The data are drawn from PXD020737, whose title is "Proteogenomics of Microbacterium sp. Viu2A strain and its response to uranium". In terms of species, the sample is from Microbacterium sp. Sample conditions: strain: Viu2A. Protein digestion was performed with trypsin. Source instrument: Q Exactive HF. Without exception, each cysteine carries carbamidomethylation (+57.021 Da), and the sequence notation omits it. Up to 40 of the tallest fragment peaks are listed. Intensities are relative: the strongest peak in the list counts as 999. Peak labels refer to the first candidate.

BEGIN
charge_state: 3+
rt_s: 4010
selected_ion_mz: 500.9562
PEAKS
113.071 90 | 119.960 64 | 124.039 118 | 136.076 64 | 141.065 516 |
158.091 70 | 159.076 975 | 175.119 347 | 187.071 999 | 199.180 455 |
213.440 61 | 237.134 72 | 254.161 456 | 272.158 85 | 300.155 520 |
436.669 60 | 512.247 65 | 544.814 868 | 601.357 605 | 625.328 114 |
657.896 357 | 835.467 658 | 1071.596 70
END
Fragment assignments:
ion	m/z
y1	175.119
y4	512.247
y5	625.328
y7	835.467
y9^2	544.814
y10^2	601.357
y11^2	657.896
b2	187.071
b3	300.155
y1-NH3	158.091
y9-NH3	1071.596
a2	159.076
a3	272.158
internal PR	254.161
Imm-Y	136.076
Potential peptides:
1. GEIIPRPIISSYR: 0.99
Elemental formula: C68H113N19O19
Monoisotopic mass: 1499.8460 Da
Matched intensity: 81%
Bond coverage: 7 of 12
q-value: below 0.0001
Observed mass: 1499.847 Da
Stretches of unproven order: G1-E2, P5-R6, P7-I8, S10-Y12